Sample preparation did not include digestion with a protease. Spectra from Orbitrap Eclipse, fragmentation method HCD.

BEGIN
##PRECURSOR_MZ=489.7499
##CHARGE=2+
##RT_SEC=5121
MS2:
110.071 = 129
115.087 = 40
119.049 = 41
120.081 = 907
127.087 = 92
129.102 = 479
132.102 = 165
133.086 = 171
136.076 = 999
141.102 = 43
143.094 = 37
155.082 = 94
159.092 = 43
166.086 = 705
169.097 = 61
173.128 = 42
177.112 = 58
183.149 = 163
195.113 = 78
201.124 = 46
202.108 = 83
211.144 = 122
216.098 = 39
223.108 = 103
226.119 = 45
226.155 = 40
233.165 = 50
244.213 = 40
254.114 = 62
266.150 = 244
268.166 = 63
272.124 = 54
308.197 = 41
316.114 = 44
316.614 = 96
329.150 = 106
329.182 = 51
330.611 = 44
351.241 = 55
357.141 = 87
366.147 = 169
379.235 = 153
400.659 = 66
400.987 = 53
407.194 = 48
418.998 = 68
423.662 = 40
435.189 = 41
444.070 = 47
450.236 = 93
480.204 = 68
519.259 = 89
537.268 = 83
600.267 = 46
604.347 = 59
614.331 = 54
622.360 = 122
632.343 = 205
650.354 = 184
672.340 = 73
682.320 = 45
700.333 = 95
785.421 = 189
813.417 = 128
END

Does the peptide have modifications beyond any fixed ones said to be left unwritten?
Negative.

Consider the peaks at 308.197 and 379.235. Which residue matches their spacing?
A difference of 71.038 is observed; it matches alanine (A), residue mass 71.037.

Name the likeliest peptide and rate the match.
LPPAPSSYF - 99%

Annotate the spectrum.
  120.081 F immonium
  136.076 Y immonium
  141.102 internal-PA-CO
  166.086 y1
  169.097 internal-PA
  183.149 a2
  195.113 internal-PP
  211.144 b2
  254.114 internal-PSS-H2O
  266.150 internal-PPA
  272.124 internal-PSS
  308.197 b3
  329.150 y2
  351.241 a4
  379.235 b4
  435.189 internal-PSSY
  450.236 internal-PPAPS
  537.268 internal-PPAPSS
  600.267 y5
  622.360 a7
  632.343 b7-H2O
  650.354 b7
  785.421 a8
  813.417 b8

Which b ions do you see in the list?
b2, b3, b4, b7 and b8.

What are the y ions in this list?
y1, y2 and y5.

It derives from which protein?
Nuclear factor 1 B-type (NFIB, O00712), residues 374 to 382.

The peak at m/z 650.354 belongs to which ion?
m/z 650.354 is identified as b7, representing the first 7 residues (LPPAPSS), charge 1+.